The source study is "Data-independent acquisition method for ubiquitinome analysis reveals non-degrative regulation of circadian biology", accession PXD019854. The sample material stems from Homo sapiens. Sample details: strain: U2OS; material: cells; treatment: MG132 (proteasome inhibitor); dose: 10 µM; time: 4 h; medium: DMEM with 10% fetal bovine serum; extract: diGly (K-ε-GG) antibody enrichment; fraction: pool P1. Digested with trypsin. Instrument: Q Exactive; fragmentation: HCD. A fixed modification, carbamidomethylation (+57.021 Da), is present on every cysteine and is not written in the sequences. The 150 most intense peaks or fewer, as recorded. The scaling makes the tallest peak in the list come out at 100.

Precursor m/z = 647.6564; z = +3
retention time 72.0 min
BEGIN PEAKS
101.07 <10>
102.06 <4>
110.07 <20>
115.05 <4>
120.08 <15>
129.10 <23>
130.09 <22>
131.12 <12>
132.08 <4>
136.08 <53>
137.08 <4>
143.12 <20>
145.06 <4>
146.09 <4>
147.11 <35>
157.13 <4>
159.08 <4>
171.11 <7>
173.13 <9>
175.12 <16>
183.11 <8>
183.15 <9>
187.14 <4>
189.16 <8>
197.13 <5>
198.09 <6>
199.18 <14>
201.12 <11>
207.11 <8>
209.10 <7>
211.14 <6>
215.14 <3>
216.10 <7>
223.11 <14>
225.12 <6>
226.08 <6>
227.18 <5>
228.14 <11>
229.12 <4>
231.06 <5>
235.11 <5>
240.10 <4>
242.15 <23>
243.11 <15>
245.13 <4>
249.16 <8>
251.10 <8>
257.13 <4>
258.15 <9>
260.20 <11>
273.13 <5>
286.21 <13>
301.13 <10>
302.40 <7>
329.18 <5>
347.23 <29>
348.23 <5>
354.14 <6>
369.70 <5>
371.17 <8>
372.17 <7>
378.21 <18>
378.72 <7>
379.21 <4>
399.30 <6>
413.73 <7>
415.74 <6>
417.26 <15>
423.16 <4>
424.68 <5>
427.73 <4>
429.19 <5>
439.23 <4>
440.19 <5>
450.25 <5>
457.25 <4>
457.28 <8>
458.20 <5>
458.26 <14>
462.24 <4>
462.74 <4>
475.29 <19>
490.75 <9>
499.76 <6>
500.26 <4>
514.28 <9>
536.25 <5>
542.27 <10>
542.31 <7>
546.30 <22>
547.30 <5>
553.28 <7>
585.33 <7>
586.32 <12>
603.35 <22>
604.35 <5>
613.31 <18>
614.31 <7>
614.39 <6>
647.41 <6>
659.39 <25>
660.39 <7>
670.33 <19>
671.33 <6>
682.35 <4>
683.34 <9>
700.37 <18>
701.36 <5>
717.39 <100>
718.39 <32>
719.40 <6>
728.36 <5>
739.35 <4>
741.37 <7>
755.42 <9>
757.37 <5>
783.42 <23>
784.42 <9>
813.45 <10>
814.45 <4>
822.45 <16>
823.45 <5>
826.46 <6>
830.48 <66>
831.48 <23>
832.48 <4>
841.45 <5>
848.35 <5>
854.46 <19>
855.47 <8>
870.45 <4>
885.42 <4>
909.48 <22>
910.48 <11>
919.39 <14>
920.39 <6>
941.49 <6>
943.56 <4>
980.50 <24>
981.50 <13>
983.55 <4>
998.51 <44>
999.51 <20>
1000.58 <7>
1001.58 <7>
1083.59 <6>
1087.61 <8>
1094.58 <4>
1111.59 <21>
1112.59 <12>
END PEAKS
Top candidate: LPVM[+15.9949]M[+15.9949]DEALSYLEK[+114.0429]R
Probability correct: 0.99
Modifications: oxidation on M4, oxidation on M5 and a diglycine remnant of ubiquitin on K14
Calculated mass: 1939.9383 Da
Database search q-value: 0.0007
Protein match: Dolichyl-phosphate beta-glucosyltransferase (ALG5, Q9Y673)
Species: Homo sapiens
Neutral mass: 1939.947 Da
Annotation: y1 175.12; y2 417.26; y3 546.30; y4 659.39; y5 822.45; y6 909.48; b2 211.14; b4 457.25; b7 848.35; b8 919.39; a2 183.15; Imm-E 102.06; Imm-Y 136.08; Imm-Y isotope 137.08; y3 isotope 547.30; y4 isotope 660.39; y5 isotope 823.45; y6 isotope 910.48; b8 isotope 920.39